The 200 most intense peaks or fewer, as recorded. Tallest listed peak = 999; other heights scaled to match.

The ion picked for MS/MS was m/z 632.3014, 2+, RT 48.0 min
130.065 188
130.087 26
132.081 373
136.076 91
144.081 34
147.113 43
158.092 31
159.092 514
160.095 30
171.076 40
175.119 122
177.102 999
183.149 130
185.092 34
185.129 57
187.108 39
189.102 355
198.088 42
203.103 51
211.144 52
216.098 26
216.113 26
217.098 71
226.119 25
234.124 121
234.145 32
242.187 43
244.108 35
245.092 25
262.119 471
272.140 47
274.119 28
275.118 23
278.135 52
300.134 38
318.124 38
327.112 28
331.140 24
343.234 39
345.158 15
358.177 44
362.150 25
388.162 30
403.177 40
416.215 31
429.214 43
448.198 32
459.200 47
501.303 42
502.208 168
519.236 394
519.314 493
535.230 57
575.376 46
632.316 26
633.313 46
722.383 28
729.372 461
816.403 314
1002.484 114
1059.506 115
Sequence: [Carbamidomethyl]-FGWSPIPSC[Carbamidomethyl]R (prob. 85%); none of these (prob. 15%)
PTMs: carbamidomethylation on the N-terminus and carbamidomethylation on C9; Formula: C57H82N16O15S; Monoisotopic mass: 1262.5866 Da; Mass error: +1.3 ppm; Share of listed intensity explained: 61%; Residues whose order the peaks leave open: P5-I6, P7-C9
Identified fragments:
a1	177.102
W immonium	159.092
b2	262.119
y6	729.372
y4	519.236
y7	816.403
y4-NH3	502.208
PI-CO internal	183.149
y1	175.119
a2	234.124
y9	1059.506
y8	1002.484
b4	535.230
PI internal	211.144
y2-NH3	318.124
b2-H2O	244.108
SP internal	185.092
b3	448.198
y1-NH3	158.092
W immonium 13C	160.095
WS internal	274.119
GWS internal	331.140

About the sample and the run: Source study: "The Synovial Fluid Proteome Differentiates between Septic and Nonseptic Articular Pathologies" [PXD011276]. Source organism: Equus caballus. Sample conditions: material: synovial fluid; health: healthy; collection: post mortem, abattoir; extract: ProteoMiner low-abundance protein enrichment, on-bead tryptic digest. The protease here was trypsin. Run on Q Exactive.